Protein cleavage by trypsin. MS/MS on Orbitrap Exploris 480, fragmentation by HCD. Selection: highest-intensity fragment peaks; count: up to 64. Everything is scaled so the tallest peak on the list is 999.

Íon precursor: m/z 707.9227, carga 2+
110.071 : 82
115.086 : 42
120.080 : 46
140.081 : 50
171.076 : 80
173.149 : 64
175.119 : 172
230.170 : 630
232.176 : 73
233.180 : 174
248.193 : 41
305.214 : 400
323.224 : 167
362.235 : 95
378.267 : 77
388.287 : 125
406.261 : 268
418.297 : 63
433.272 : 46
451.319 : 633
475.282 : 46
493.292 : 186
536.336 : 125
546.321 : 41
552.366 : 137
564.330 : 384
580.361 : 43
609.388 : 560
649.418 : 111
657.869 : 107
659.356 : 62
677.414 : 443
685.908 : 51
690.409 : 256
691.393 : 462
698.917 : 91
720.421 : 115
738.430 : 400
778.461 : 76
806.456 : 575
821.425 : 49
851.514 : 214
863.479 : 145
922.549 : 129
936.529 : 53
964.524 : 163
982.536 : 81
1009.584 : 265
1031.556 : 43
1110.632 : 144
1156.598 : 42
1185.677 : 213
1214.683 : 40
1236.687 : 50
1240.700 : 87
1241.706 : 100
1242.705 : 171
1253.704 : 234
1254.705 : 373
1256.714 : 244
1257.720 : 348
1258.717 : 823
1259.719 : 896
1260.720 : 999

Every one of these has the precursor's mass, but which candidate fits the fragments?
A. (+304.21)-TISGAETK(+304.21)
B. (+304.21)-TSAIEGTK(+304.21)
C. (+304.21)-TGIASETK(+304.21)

(B)
b and y ion matches: 6 for A, 14 for B and 6 for C.

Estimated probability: 0.99
Fragment ions: cleaved tag = 305.214, a1 = 378.267, b1 = 406.261, y1 = 451.319, b2-H2O = 475.282, b2 = 493.292, a3 = 536.336, b3-H2O = 546.321, y2 = 552.366, b3 = 564.330, y3 = 609.388, a4 = 649.418, b4 = 677.414, p-H2O^2 = 698.917, y4-H2O = 720.421, y4 = 738.430, a5 = 778.461, b5 = 806.456, y5 = 851.514, b6 = 863.479, y6 = 922.549, a7 = 936.529, b7 = 964.524, y7 = 1009.584